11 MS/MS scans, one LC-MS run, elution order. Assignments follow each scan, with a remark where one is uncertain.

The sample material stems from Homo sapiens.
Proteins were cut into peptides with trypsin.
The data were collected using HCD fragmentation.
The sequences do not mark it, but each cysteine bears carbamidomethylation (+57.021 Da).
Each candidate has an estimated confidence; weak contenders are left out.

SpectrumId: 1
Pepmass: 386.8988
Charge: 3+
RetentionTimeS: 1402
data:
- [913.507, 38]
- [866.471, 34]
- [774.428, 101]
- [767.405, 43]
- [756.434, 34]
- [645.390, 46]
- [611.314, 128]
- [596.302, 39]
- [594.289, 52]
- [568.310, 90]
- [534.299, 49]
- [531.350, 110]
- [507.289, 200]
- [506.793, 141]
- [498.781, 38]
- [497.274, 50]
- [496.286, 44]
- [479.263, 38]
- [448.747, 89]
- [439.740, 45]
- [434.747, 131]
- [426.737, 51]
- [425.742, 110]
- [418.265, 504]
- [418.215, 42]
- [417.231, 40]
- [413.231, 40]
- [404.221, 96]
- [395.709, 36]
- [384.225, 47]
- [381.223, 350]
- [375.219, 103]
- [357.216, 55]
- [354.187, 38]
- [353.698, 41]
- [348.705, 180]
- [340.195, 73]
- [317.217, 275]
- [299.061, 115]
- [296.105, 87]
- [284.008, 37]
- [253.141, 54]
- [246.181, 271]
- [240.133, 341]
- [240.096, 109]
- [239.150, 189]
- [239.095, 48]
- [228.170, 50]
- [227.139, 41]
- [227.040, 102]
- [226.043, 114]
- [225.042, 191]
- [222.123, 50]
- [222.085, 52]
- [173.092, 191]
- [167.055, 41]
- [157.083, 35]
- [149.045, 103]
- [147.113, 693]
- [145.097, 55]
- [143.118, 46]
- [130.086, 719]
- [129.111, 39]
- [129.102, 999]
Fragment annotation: {"129.10": "y1-18", "130.09": "y1-17", "145.10": "TA-28 internal", "147.11": "y1", "173.09": "TA internal", "228.17": "y2-18", "239.15": "b2-18", "240.13": "b2-17", "246.18": "y2", "317.22": "y3", "381.22": "prec-17^3+", "413.23": "b7-17^2+", "418.27": "y4", "448.75": "b8-17^2+", "496.29": "b4-18", "497.27": "b4-17", "506.79": "b9^2+", "507.29": "y9-17^2+", "531.35": "y5", "611.31": "b5-17", "645.39": "y6", "774.43": "y7", "913.51": "b8"}
Putative peptide: KQKENLTAVK (high)
Chemical formula: C50H91N15O16

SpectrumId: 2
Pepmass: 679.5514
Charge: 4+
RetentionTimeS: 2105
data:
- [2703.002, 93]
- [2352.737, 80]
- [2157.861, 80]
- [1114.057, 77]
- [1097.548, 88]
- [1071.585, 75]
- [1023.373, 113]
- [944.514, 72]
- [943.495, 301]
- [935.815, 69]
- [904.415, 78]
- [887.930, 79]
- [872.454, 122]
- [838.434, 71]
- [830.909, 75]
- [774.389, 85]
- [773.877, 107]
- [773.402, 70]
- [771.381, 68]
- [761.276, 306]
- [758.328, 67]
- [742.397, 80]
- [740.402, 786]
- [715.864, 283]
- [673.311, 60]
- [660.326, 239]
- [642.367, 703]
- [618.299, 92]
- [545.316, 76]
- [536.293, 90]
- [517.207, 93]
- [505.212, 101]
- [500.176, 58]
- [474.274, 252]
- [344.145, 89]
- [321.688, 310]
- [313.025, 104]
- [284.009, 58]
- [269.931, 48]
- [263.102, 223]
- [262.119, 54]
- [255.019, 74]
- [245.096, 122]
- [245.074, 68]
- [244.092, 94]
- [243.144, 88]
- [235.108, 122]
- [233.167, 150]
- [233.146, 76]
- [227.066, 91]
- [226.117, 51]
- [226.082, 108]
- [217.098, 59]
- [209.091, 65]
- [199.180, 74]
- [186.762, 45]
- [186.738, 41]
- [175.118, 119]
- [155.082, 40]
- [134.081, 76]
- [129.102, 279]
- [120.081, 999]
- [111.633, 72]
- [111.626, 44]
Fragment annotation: {"120.08": "F immonium", "175.12": "y1", "217.10": "a2", "226.08": "NE-18 internal", "227.07": "ED-18 internal", "235.11": "DF-28 internal", "244.09": "NE internal", "245.07": "ED internal", "245.10": "b2", "263.10": "DF internal", "321.69": "y6^2+", "474.27": "y4", "500.18": "b5-17", "517.21": "b5", "536.29": "y10^2+", "545.32": "y5", "642.37": "y6", "715.86": "y13^2+", "761.28": "b7", "872.45": "y8", "904.42": "y16^2+", "943.50": "y9", "1023.37": "b9", "1071.59": "y10"}
Putative peptide: PM[Oxidation]SANEDFDFDTEEKATEPANGKR (high)
Chemical formula: C113H171N31O45S

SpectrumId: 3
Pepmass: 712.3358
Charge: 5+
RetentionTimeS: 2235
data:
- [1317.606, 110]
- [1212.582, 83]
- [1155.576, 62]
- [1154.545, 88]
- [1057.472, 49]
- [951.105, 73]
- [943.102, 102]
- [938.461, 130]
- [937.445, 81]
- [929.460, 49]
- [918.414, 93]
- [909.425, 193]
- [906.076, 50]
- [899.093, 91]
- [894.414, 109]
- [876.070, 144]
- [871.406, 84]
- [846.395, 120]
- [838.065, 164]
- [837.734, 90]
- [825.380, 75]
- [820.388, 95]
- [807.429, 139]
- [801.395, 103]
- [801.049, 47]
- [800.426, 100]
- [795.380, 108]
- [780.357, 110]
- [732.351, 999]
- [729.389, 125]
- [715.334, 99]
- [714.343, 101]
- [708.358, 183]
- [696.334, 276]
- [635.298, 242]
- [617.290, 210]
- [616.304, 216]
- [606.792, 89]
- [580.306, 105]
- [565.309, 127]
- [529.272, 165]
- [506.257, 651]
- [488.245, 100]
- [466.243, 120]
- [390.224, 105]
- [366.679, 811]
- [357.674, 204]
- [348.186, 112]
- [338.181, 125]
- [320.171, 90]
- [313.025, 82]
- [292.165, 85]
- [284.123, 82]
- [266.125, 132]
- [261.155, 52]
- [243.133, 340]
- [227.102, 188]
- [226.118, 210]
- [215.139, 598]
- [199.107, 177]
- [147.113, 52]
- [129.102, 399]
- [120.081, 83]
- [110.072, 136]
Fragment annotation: {"110.07": "H immonium", "129.10": "y1-18", "147.11": "y1", "199.11": "TP internal", "215.14": "a2", "226.12": "PQ internal", "227.10": "PE internal", "243.13": "b2", "261.16": "y2", "266.13": "HQ internal", "284.12": "PEG internal", "292.17": "YK internal", "320.17": "SIH-18 internal", "338.18": "SIH internal", "348.19": "y3", "357.67": "y7-18^2+", "366.68": "y7^2+", "466.24": "SIHQ internal", "488.25": "y5-18", "506.26": "y5", "580.31": "b5", "617.29": "y6-18", "635.30": "y6", "708.36": "b6", "714.34": "y7-18", "715.33": "y7-17", "732.35": "y7", "807.43": "b7", "820.39": "y15^2+", "837.73": "b21^3+", "838.07": "b21^3+ isotope", "846.40": "y8", "909.43": "b15^2+", "938.46": "b8", "1154.55": "b10", "1317.61": "b11"}
Putative peptide: LESIHQVMSEYKENETPRNPQNSNPEGTSNK (high)
Chemical formula: C147H233N45O56S

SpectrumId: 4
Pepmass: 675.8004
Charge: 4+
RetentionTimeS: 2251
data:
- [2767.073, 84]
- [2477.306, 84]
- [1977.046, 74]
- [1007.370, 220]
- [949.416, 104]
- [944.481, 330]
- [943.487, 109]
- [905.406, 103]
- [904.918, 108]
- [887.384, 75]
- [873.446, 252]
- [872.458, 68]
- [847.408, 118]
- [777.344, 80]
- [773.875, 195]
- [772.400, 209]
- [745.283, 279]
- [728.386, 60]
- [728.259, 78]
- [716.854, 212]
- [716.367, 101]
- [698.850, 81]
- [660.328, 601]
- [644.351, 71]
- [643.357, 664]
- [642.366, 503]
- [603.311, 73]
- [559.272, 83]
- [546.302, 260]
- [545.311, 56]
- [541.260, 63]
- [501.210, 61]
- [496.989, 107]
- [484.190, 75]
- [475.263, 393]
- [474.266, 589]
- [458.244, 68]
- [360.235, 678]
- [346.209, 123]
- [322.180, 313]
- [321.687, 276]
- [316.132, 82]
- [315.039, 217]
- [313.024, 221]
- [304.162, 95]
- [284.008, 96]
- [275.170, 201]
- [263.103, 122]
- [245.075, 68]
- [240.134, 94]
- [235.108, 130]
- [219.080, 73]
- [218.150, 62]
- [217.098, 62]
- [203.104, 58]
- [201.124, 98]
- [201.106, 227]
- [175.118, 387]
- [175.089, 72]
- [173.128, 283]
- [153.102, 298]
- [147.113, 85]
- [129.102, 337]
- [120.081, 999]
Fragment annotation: {"120.08": "F immonium", "175.12": "y1", "201.11": "a2", "219.08": "MS internal", "235.11": "DF-28 internal", "245.08": "ED internal", "263.10": "DF internal", "316.13": "b3", "322.18": "y6^2+", "360.24": "y3", "458.24": "y4-17", "475.26": "y4", "484.19": "b5-17", "501.21": "b5", "546.30": "y5", "643.36": "y6", "716.37": "y13^2+", "728.26": "b7-17", "745.28": "b7", "772.40": "y7", "773.88": "y14^2+", "847.41": "y15^2+", "873.45": "y8", "904.92": "y16^2+", "944.48": "y9", "1007.37": "b9"}
Putative peptide: PMSANEDFDFDTEEKATEPAN[Deamidated]GKR (high)
Chemical formula: C113H170N30O45S

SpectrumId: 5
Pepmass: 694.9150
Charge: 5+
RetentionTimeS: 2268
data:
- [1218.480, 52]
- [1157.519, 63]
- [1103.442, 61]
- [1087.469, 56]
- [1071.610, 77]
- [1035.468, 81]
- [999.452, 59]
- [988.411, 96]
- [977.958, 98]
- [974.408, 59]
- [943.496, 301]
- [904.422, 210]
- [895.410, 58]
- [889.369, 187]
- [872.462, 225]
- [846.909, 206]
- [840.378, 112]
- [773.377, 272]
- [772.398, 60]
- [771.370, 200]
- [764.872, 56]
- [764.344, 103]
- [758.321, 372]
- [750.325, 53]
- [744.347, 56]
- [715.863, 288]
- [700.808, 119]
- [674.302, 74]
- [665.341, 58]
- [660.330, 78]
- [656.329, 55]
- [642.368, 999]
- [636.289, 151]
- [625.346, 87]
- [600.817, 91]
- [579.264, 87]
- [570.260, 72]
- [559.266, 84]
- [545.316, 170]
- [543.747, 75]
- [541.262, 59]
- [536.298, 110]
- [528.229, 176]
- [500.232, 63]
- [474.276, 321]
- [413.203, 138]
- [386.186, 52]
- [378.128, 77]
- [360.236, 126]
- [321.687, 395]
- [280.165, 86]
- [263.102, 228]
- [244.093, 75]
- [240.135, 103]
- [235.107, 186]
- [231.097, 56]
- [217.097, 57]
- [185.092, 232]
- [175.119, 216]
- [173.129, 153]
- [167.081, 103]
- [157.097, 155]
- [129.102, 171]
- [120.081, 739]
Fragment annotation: {"120.08": "F immonium", "157.10": "a2", "167.08": "b2-18", "175.12": "y1", "185.09": "b2", "231.10": "TE internal", "235.11": "DF-28 internal", "244.09": "NE internal", "263.10": "DF internal", "280.17": "b3-18", "321.69": "y6^2+", "360.24": "y3", "378.13": "DFD internal", "386.19": "b7^2+", "413.20": "b4", "474.28": "y4", "500.23": "b9^2+", "528.23": "b5", "536.30": "y10^2+", "543.75": "b10^2+", "545.32": "y5", "570.26": "b11-18^2+", "579.26": "b11^2+", "600.82": "y11^2+", "625.35": "y6-17", "636.29": "b12^2+", "642.37": "y6", "656.33": "y12-18^2+", "665.34": "y12^2+", "700.81": "b13^2+", "715.86": "y13^2+", "758.32": "b14^2+", "764.87": "y14-17^2+", "771.37": "b7", "773.38": "y14^2+", "846.91": "y15^2+", "872.46": "y8", "889.37": "b16^2+", "895.41": "y16-18^2+", "904.42": "y16^2+", "943.50": "y9", "977.96": "y17^2+", "999.45": "b9", "1035.47": "y18^2+", "1157.52": "b11"}
Putative peptide: PSIDDSRPMSANEDFDFDTEEKATEPANGKR with an M+1 precursor (fairly high)
Chemical formula: C144H221N41O57S

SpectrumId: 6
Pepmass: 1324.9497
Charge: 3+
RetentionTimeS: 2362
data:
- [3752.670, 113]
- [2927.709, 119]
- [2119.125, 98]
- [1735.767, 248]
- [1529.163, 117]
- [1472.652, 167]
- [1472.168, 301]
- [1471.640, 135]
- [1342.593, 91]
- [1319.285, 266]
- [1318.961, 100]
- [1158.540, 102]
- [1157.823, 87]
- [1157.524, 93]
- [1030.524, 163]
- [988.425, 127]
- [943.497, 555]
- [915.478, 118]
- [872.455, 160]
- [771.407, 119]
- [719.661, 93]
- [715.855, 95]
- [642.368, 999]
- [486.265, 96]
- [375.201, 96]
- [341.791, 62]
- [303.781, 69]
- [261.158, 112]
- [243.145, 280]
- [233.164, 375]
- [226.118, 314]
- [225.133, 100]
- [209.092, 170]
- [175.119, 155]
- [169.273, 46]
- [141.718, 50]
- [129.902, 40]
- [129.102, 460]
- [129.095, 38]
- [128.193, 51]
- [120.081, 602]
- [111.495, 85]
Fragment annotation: {"120.08": "F immonium", "175.12": "y1", "233.16": "a2", "243.15": "b2-18", "261.16": "b2", "375.20": "b3", "486.27": "b4-17", "642.37": "y6", "715.86": "y13^2+", "771.41": "y7", "872.46": "y8", "915.48": "b8", "943.50": "y9", "1030.52": "b9", "1318.96": "prec-17^3+", "1319.29": "prec-17^3+ isotope", "1471.64": "y26^2+", "1529.16": "y27^2+"}
Putative peptide: LFNKPSIDDSRPMSANEDFDFDTEEKATEPANGKR with an M+1 precursor (fairly high)
Chemical formula: C169H259N47O62S

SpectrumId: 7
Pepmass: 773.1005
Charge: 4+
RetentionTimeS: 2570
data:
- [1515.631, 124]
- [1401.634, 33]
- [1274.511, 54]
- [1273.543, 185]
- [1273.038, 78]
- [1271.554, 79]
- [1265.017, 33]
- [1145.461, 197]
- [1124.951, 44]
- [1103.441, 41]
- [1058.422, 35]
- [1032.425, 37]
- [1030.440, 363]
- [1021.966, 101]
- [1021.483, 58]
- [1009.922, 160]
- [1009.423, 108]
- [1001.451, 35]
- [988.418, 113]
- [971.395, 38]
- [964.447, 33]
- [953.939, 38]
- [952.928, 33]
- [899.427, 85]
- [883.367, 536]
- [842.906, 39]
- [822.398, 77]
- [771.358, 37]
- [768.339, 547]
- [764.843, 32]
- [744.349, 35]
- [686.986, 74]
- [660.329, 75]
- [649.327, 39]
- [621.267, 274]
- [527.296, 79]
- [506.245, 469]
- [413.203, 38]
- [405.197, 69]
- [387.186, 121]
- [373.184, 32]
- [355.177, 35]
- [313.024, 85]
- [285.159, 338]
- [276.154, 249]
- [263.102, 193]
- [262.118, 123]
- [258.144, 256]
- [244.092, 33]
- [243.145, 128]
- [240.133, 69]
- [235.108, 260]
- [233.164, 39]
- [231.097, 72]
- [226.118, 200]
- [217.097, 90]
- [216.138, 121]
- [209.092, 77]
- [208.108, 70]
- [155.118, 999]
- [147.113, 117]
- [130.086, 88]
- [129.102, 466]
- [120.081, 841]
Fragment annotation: {"120.08": "F immonium", "129.10": "y1-18", "130.09": "y1-17", "147.11": "y1", "231.10": "TE internal", "235.11": "DF-28 internal", "243.15": "NK internal", "244.09": "NE internal", "258.14": "y2-18", "262.12": "FN internal", "263.10": "DF internal", "276.15": "y2", "285.16": "b2-18", "387.19": "y3-18", "405.20": "y3", "413.20": "PSID internal", "506.25": "y4", "527.30": "b4-18", "621.27": "y5", "649.33": "b11-18^2+", "768.34": "y6", "842.91": "b15-17^2+", "883.37": "y7", "899.43": "b16-18^2+", "964.45": "b17-17^2+", "1009.42": "y17^2+", "1009.92": "y17^2+ isotope", "1021.97": "b18-17^2+", "1030.44": "y8", "1058.42": "y18-17^2+", "1145.46": "y9", "1273.04": "y22^2+", "1273.54": "y22^2+ isotope", "1274.51": "y10"}
Putative peptide: [Acetyl]-LFNKPSIDDSRPMSANEDFDFDTEEK (fairly high)
Chemical formula: C133H197N33O50S

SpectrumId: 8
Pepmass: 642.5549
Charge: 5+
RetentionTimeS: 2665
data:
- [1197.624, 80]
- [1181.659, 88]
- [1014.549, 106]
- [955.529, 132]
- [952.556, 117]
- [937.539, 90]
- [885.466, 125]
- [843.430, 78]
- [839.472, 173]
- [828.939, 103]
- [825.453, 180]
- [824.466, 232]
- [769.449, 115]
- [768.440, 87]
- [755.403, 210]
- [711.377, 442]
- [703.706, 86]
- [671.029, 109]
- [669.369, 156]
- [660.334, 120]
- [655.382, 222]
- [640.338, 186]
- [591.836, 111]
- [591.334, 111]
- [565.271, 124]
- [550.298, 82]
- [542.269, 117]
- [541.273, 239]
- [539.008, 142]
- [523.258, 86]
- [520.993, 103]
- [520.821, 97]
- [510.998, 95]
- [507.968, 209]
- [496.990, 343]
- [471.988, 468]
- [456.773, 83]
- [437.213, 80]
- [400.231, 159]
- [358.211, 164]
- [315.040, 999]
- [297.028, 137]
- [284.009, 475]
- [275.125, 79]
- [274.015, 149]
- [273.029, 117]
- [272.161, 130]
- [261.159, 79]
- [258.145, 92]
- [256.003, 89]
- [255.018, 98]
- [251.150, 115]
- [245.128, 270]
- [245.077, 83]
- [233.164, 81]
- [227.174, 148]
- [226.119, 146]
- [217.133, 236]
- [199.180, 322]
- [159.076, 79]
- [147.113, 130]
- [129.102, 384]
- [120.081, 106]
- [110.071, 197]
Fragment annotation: {"110.07": "H immonium", "120.08": "F immonium", "129.10": "y1-18", "147.11": "y1", "258.15": "y2-17", "358.21": "PFL internal", "437.21": "AVHE internal", "520.82": "b9^2+", "523.26": "y4-18", "541.27": "y4", "591.33": "y10^2+", "591.84": "y10^2+ isotope", "640.34": "y5", "655.38": "b12-18^2+", "711.38": "y6", "824.47": "y7", "937.54": "y8", "1014.55": "b18^2+", "1181.66": "y10"}
Putative peptide: KLLLHHANIESANKDELTPFLLAVHEQK (fairly high)
Chemical formula: C145H234N40O42

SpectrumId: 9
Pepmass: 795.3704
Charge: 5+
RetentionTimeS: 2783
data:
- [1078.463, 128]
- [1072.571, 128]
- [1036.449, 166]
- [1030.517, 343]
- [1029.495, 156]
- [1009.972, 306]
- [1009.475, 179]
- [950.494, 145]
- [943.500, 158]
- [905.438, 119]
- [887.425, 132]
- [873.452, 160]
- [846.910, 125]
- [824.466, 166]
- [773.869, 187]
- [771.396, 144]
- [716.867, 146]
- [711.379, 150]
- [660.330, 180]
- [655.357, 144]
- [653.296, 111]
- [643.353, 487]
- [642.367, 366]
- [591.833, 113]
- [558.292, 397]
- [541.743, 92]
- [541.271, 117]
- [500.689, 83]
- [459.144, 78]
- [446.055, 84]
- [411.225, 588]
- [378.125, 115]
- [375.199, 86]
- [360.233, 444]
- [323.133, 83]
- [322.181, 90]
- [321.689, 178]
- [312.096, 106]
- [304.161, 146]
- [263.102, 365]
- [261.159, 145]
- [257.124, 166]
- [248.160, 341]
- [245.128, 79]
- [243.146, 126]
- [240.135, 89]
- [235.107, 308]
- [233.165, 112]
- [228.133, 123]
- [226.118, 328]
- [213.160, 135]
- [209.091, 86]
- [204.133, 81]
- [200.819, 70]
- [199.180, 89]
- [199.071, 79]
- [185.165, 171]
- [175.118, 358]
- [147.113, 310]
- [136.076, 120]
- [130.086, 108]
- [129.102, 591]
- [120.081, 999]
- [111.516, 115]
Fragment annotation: {"120.08": "F immonium", "175.12": "y1", "233.17": "a2", "243.15": "b2-18", "261.16": "b2", "322.18": "y6^2+", "360.23": "y3", "375.20": "b3", "643.35": "y6", "773.87": "y14^2+", "873.45": "y8", "887.43": "b16^2+", "1009.48": "b18^2+", "1009.97": "b18^2+ isotope", "1030.52": "b9", "1072.57": "y10"}
Putative peptide: LFNKPSIDDSRPMSANEDFDFDTEEKATEPAN[Deamidated]GKR (medium); else LFNKPSIDDSRPMSANEDFDFDTEEKATEPANGKR with an M+1 precursor (very low)

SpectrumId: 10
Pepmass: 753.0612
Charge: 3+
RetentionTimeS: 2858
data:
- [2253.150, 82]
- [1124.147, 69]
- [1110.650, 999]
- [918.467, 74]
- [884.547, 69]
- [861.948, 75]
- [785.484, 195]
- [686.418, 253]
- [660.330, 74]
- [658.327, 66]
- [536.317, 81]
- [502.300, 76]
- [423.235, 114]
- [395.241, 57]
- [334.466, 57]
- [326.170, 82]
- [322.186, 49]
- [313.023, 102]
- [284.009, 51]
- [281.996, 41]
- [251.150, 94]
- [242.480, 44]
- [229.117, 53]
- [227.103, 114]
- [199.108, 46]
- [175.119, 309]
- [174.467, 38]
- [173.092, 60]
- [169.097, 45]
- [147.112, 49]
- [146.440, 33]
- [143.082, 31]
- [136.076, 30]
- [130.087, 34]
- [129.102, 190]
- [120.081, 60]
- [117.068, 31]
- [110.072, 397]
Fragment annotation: {"110.07": "H immonium", "173.09": "b2", "175.12": "y1", "199.11": "PE-28 internal", "227.10": "PE internal", "229.12": "EV internal", "251.15": "LH internal", "322.19": "ALH internal", "326.17": "PEV internal", "395.24": "a4", "423.24": "b4", "502.30": "y4", "536.32": "b5", "686.42": "y6", "785.48": "y7", "884.55": "y8", "1110.65": "y10"}
Putative peptide: TALHLACAN[Deamidated]GHPEVVALLVDR (fairly high)
Chemical formula: C98H161N29O30S

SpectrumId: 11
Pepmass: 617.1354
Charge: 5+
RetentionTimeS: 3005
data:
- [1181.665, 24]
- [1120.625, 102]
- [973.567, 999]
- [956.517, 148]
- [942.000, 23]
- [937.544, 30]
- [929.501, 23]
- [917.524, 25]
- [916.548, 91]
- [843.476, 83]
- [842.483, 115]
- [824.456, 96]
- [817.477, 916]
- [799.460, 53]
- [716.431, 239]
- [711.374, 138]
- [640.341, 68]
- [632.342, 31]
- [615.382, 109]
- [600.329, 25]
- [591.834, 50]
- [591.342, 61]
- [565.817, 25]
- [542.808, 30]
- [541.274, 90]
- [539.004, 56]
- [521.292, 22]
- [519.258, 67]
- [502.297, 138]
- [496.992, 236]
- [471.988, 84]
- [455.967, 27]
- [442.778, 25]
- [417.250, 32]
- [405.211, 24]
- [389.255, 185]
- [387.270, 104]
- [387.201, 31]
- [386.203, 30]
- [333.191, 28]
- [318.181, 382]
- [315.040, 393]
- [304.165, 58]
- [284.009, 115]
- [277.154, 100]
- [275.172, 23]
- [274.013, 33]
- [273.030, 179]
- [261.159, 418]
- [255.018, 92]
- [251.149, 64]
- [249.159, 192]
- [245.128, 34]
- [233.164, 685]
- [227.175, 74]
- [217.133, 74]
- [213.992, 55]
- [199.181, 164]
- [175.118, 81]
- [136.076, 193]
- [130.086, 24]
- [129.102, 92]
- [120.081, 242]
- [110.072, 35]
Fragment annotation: {"110.07": "H immonium", "120.08": "F immonium", "129.10": "y1-18", "130.09": "y1-17", "199.18": "a2", "227.18": "b2", "275.17": "y2", "386.20": "y3-18", "521.29": "b9^2+", "541.27": "y4", "542.81": "y9^2+", "591.34": "y10^2+", "600.33": "b11^2+", "640.34": "y5", "711.37": "y6", "799.46": "b7", "824.46": "y7", "937.54": "y8", "942.00": "b17-17^2+", "1181.67": "y10"}
Putative peptide: LLLHHANIESANKDELTPFLLAVHEQK with an M+1 precursor (fairly high)
Chemical formula: C139H222N38O41